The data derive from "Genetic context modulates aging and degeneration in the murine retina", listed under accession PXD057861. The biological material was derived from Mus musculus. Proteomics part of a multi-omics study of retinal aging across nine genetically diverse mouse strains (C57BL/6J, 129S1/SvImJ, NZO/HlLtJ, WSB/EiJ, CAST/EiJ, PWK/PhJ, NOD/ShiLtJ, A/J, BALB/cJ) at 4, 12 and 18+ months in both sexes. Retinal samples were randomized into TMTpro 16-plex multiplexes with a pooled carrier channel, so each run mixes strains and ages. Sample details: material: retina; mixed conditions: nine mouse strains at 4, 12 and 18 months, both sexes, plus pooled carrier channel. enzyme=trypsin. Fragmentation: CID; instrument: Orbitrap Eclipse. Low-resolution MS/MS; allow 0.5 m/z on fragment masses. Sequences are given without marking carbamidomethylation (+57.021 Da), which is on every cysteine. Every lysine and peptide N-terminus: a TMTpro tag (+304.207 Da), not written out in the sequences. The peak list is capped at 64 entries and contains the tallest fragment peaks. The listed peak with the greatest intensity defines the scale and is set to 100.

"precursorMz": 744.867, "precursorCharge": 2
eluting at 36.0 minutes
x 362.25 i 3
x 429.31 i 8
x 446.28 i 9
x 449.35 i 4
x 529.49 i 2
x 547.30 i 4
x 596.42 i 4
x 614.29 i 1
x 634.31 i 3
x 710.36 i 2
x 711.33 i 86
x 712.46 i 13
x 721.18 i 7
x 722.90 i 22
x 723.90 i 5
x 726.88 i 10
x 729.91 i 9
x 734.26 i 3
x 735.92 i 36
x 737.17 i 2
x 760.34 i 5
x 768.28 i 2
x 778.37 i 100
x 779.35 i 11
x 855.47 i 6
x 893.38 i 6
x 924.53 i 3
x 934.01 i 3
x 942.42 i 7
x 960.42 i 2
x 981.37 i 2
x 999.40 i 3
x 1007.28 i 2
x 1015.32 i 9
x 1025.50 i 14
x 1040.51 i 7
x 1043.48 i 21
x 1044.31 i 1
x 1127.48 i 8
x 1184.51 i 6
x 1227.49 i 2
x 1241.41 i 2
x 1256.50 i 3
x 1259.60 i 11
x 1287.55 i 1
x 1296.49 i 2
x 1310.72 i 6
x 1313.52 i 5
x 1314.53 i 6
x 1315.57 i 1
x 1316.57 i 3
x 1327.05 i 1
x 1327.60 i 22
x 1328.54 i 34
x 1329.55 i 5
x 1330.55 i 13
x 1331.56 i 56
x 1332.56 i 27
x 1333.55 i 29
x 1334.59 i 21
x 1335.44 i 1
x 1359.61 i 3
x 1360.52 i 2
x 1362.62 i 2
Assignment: GSFDGSSTPSSR
Match probability: 0.99
Modified residues: only the fixed ones | Elemental formula: C55[13C]7H98N16[15N]2O24 | Cleavages seen: 9 of 11 | Taxon: Mus musculus | Measured neutral mass: 1487.719 Da
Identified fragments: 446.28 is y4, 547.30 is y5, 634.31 is y6, 721.18 is y7, 778.37 is y8, 893.38 is y9, 1040.51 is y10, 1127.48 is y11, 362.25 is b1, 449.35 is b2, 596.42 is b3, 711.33 is b4, 855.47 is b6, 942.42 is b7, 1043.48 is b8, 1314.53 is b11, 429.31 is y4-NH3, 760.34 is y8-H2O, 924.53 is b7-H2O, 1025.50 is b8-H2O, 1296.49 is b11-H2O, 735.92 is precursor-H2O++, 712.46 is b4 isotope, 779.35 is y8 isotope, 1044.31 is b8 isotope, 1315.57 is b11 isotope